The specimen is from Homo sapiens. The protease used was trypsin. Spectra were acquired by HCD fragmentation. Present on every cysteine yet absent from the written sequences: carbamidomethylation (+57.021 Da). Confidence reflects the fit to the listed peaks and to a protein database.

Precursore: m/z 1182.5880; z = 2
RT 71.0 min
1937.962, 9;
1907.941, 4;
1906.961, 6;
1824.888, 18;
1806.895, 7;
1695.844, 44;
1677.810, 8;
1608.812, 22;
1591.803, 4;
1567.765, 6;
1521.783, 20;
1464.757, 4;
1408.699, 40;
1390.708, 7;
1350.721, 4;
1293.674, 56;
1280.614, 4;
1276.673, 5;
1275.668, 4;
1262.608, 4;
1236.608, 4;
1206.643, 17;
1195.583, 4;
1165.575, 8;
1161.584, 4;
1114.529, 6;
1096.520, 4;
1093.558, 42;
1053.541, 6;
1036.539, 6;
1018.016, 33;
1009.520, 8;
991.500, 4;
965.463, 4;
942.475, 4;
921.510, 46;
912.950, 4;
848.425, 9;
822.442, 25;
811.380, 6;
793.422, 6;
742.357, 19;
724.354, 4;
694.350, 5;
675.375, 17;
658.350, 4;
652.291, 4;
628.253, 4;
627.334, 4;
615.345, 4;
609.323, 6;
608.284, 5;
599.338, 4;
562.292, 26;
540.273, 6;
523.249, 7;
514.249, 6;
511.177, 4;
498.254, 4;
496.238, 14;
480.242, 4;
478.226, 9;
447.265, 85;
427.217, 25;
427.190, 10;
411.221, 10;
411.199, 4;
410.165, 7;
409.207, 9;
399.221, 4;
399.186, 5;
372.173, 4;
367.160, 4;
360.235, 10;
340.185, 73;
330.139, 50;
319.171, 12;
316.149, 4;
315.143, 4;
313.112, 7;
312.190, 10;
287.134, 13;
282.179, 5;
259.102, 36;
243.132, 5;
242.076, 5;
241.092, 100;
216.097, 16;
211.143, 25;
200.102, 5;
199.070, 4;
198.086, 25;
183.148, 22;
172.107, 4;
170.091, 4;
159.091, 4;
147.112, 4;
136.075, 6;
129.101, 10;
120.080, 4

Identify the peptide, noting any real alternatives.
{"[Carbamyl]-SQAPLESSLDSLGDVFLDSGRK": 0.99}

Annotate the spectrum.
241.092: b2-H2O
447.265: y4
340.185: int. PLE
1293.674: y12
330.139: b3
921.510: y8
1695.844: y16
1093.558: y10
1408.699: y13
259.102: b2
1018.016: y19^2
562.292: y5
427.217: int. PLES
211.143: int. PL
822.442: y7
183.148: int. PL-CO
1608.812: y15
1521.783: y14
1824.888: y17
675.375: y6
1206.643: y11
427.190: b4
411.221: int. APLE
129.101: y1-H2O
360.235: y3
848.425: y16^2
1937.962: y18
410.165: b4-NH3
313.112: b3-NH3
523.249: b5-NH3
1053.541: y20^2
1036.539: y9
514.249: int. PLESS
540.273: b5
200.102: int. QA
1276.673: y12-H2O isotope
282.179: int. APL
242.076: b2-NH3
243.132: int. LE
1275.668: y12-H2O
120.080: Imm-F
627.334: int. PLESSL
652.291: b6-NH3
172.107: int. QA-CO
316.149: int. SLD
658.350: y6-NH3
147.112: y1
912.950: y17^2

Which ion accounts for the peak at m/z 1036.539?
The peak at m/z 1036.539 comes from y9, that is, the last 9 residues (DVFLDSGRK), charge 1+.

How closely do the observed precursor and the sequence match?
The m/z calculates to 1182.5875, so the error is +0.4 ppm.